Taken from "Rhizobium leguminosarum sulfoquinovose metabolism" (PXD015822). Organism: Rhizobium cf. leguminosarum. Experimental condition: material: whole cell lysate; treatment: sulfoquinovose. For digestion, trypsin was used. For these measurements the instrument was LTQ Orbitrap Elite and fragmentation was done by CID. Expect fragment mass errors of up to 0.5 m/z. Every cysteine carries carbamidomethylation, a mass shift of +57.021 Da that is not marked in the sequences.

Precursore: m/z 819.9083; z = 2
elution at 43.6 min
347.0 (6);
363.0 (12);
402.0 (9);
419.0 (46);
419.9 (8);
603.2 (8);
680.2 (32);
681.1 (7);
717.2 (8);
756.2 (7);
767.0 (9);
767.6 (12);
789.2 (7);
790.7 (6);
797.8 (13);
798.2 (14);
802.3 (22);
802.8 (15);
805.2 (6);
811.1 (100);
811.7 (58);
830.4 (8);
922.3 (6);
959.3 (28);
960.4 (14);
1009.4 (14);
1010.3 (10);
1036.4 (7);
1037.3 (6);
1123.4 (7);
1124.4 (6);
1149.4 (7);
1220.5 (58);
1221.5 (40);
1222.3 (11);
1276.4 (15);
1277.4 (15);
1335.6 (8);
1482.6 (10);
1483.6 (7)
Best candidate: RFDAINLESTETSR (0.99)
Elemental formula: C68H111N21O26
Calculated mass: 1637.8009 Da
Explained intensity: 78%
Cleavages seen: 9 of 13
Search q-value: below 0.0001
Assignments: 363.0 (y3), 402.0 (b3-NH3), 419.0 (b3), 419.9 (b3 iso1), 603.2 (b5), 680.2 (y6), 681.1 (y6 iso1), 717.2 (b6), 802.3 (a7), 811.1 (p-H2O^2), 811.7 (p-NH3^2), 830.4 (b7), 922.3 (y8), 959.3 (b8), 960.4 (b8 iso1), 1036.4 (y9), 1149.4 (y10), 1220.5 (y11), 1221.5 (y11 iso1), 1276.4 (b11), 1277.4 (b11 iso1), 1335.6 (y12), 1482.6 (y13), 1483.6 (y13 iso1)